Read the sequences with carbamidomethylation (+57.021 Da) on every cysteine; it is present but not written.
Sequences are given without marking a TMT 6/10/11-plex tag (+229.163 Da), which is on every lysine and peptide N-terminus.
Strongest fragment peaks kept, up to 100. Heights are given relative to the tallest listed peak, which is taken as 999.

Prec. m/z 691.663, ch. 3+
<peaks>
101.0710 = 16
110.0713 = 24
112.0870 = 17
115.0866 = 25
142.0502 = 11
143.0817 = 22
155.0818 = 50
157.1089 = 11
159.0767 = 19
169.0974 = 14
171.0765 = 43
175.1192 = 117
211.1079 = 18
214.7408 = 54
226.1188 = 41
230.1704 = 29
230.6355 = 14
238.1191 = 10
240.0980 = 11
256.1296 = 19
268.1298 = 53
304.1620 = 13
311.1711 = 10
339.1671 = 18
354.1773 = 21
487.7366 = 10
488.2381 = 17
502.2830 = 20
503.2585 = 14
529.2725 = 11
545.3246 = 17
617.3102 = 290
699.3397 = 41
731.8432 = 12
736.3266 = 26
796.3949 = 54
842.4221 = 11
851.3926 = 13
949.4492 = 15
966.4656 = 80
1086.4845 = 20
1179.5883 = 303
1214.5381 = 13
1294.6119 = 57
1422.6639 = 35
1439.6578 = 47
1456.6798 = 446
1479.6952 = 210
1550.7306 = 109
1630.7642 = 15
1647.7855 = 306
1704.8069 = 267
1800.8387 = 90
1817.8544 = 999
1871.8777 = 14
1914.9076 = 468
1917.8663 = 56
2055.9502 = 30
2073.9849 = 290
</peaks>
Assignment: SGQDPQQEQEQERER
Probability correct: 99%
Competing matches: none close
Modified residues: only the fixed ones
Elemental formula: C79[13C]4H134N27[15N]O34
Theoretical neutral mass: 2071.9722 Da
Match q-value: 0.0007
Source protein: Tether containing UBX domain for GLUT4 (ASPSCR1, Q9BZE9)
Residues: 287-301
Observed mass: 2071.967 Da
Peaks accounted for: 175.1192 y1 | 304.1620 y2 | 230.6355 y3²⁺ | 487.7366 y7²⁺ | 1456.6798 y11 | 502.2830 b3 | 617.3102 b4 | 842.4221 b6 | 157.1089 y1-H2O | 1086.4845 y8-NH3 | 1214.5381 y9-NH3 | 1439.6578 y11-NH3 | 354.1773 int. PQQ | 101.0710 imm(Q) | 112.0870 imm(R-NH3) | 230.1704 whole tag

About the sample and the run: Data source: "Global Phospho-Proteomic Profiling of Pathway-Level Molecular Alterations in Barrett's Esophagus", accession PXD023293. The specimen is from Homo sapiens. Sample details: material: esophageal biopsy; multiplexed: Barrett's esophagus, paired adjacent normal and non-Barrett's control biopsies. Digestion protease: trypsin. Instrument = Q Exactive HF-X. Where isotope peaks gave a fragment's charge, it was converted to its singly charged m/z.